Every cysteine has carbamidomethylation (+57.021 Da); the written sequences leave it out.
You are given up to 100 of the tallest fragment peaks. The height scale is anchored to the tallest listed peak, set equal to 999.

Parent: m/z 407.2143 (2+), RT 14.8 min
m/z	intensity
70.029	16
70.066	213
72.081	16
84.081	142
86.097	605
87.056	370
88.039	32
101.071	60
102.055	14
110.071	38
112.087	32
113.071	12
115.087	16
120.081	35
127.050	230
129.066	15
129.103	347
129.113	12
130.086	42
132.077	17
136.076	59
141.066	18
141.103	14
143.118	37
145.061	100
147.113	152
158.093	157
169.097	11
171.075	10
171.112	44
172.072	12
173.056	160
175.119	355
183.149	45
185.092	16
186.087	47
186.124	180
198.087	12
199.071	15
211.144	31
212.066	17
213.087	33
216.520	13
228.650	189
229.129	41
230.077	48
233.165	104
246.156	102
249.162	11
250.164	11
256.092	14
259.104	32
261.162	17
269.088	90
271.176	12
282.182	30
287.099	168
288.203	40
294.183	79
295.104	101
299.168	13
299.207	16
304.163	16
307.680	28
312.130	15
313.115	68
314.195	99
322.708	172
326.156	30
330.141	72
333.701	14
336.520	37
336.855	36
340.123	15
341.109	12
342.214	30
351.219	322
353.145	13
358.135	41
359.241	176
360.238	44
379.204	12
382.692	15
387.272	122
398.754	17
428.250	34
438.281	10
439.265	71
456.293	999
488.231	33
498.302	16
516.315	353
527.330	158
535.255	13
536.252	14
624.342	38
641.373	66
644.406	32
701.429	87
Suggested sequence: GDNAPLAR 0.99
Formula: C33H56N12O12 | Mass error: -0.0 ppm | Matched intensity: 55% | Bonds covered: 6 of 7 | Source protein: Large ribosomal subunit protein bL17 (rplQ, Q0RRP2) | Residues: 105-112 | Species: Frankia alni | Residues whose order the peaks leave open: G1-D2
Peak assignments: {"Imm-P": 70.066, "Imm-L/I": 86.097, "Imm-N": 87.056, "Imm-D": 88.039, "Imm-R-NH3": 112.087, "Imm-R": 129.113, "internal-AP-CO": 141.103, "a2": 145.061, "y1-NH3": 158.093, "internal-AP": 169.097, "b2": 173.056, "y1": 175.119, "internal-PL-CO": 183.149, "internal-NA": 186.087, "internal-PL": 211.144, "y4++": 228.650, "y2-NH3": 229.129, "internal-DN": 230.077, "y2": 246.156, "a3": 259.104, "b3-H2O": 269.088, "internal-APL": 282.182, "b3": 287.099, "a4": 330.141, "b4-H2O": 340.123, "b4-NH3": 341.109, "y3-NH3": 342.214, "b4": 358.135, "y3": 359.241, "y4-H2O": 438.281, "y4-NH3": 439.265, "y4": 456.293, "y5": 527.330, "y6-NH3": 624.342, "y6": 641.373}
Probably co-isolated: LGKEVIR, charge 2, m/z 407.76; its peaks: b2 171.112, y2 288.203, b3 299.207, y3 387.272, b4 428.250, y4 516.315, y5 644.406, y6 701.429

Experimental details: Source organism: Frankia alni ACN14a. Experimental condition: strain: ACN14a. For digestion, trypsin was used. The instrument in this experiment was Q Exactive.